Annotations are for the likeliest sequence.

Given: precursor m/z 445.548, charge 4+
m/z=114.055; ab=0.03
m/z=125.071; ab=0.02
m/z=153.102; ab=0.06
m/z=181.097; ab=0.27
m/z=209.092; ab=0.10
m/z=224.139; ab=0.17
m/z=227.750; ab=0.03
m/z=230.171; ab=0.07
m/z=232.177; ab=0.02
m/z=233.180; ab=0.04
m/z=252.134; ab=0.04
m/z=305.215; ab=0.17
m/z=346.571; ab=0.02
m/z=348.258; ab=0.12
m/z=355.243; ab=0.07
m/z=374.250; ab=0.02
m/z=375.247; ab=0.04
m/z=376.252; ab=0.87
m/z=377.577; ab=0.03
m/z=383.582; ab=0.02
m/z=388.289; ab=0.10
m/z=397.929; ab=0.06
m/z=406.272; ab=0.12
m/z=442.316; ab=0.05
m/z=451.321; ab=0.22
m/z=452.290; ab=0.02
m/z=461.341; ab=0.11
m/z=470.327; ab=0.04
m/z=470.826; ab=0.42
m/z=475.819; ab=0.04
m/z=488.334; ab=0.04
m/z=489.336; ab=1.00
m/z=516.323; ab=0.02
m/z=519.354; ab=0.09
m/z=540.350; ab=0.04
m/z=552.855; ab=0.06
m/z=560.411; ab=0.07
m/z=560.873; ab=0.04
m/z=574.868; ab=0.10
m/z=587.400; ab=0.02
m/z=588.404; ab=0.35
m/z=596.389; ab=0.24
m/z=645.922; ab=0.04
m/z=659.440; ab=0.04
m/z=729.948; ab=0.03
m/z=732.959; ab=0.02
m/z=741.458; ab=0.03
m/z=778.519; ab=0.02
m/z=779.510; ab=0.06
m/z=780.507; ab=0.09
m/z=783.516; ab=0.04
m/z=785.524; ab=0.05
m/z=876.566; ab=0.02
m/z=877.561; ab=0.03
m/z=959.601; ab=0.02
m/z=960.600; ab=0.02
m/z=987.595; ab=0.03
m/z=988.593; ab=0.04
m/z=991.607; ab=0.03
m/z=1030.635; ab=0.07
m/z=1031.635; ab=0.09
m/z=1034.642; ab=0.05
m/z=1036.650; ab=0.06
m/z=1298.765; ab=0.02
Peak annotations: y1 at 451.32; y2(2+) at 442.32; y3(2+) at 470.83; y4(2+) at 519.35; y4(3+) at 346.57; y5(2+) at 560.87; y5(3+) at 374.25; y6(2+) at 596.39; y6(3+) at 397.93; y7(2+) at 645.92; b1 at 376.25; b2 at 489.34; b3 at 588.40; b4 at 659.44; a1 at 348.26; a2 at 461.34; a3 at 560.41; int T[-18.0106]P-28 at 153.10; int T[-18.0106]P at 181.10; int AT[-18.0106]P at 252.13; intact tag at 305.22
First choice: [+304.2071]-ALVAT[-18.0106]PGK[+304.2071]K[+304.2071]
Reliability: very likely
Mods: a TMTpro tag on the N-terminus, dehydration on T5, a TMTpro tag on K8 and a TMTpro tag on K9
Monoisotopic mass: 1778.1600 Da
Intensity explained: 68%
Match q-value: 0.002
Taxon: Homo sapiens
Measured neutral mass: 1778.163 Da
Order not fixed by the main ion series: none

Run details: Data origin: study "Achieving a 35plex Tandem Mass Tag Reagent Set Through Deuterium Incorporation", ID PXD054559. The biological material was derived from Homo sapiens. The sample: material: cells. Digestion enzyme: trypsin. Frag. method: HCD.